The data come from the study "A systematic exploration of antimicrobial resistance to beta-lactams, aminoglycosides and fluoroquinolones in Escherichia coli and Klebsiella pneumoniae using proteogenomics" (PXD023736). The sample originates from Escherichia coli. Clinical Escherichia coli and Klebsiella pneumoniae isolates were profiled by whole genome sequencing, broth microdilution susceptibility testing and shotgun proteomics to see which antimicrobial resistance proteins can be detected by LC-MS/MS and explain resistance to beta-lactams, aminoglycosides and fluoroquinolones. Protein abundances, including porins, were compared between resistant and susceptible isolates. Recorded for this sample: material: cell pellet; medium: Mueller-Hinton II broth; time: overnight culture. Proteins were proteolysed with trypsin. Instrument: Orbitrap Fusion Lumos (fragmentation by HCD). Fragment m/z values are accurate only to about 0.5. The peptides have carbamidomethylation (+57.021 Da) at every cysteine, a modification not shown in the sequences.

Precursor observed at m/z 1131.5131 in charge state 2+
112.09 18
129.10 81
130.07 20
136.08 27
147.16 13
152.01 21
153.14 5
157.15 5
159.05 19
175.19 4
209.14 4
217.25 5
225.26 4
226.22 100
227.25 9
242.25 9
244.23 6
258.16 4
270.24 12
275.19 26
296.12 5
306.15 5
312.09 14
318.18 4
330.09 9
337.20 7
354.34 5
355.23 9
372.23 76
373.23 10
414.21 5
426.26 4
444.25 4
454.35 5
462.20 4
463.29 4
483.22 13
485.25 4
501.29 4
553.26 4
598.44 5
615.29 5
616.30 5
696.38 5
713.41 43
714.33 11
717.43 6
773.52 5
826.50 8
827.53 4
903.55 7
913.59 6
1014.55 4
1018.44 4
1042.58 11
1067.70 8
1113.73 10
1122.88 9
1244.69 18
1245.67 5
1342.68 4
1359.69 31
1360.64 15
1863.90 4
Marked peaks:
- y1, 147.16
- y2, 275.19
- y3, 372.23
- y4, 501.29
- y6, 717.43
- y7, 903.55
- y8, 1018.44
- b2, 270.24
- b4, 454.35
- b6, 598.44
- b7, 713.41
- b8, 826.50
- b9, 913.59
- b10, 1042.58
- b12, 1244.69
- b13, 1359.69
- b14++, 773.52
- y2-NH3, 258.16
- y3-H2O, 354.34
- y3-NH3, 355.23
- y4-H2O, 483.22
- b7-NH3, 696.38
- b13-NH3, 1342.68
- a2, 242.25
- a4, 426.26
- a10, 1014.55
- a1 or y1-H2O, 129.10
- p-H2O++, 1122.88
- imm. W, 159.05
- y3 iso1, 373.23
- b7 iso1, 714.33
- b8 iso1, 827.53
- b12 iso1, 1245.67
- b13 iso1, 1360.64
Sequence: RIPSSGDLSESDDWSEEPKQ (high, 99%)
Formula: C94H144N26O39
Monoisotopic mass: 2261.0084 Da
Error: +1.4 ppm
Share of listed intensity explained: 60%
Bond coverage: 14 of 19
Protein match: DNA gyrase inhibitor YacG (yacG, P0A8H9)
Position in protein: 46-65
Taxon: Escherichia coli
Observed mass: 2261.012 Da
Residues the ladder does not order: R1-I2, P3-S4, S5-G6, S11-D12, S15-E16